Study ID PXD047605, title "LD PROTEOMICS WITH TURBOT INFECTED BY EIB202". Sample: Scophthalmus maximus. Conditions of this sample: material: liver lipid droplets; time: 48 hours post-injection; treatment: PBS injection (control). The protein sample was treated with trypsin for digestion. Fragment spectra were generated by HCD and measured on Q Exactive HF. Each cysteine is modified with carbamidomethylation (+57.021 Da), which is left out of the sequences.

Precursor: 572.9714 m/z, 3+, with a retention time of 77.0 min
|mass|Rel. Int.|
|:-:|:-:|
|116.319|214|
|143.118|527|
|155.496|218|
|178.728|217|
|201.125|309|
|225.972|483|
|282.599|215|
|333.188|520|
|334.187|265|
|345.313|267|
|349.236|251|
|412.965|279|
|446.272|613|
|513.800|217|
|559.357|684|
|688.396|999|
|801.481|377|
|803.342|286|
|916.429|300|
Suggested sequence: GLGTEEDTLIEILASR [0.90]
Precursor mass error: -1.0 ppm; Explained intensity: 59%
Peak identities: 688.396 [y6], 559.357 [y5], 446.272 [y4], 143.118 [a2], 333.188 [y3], 801.481 [y7], 916.429 [b9], 803.342 [b8]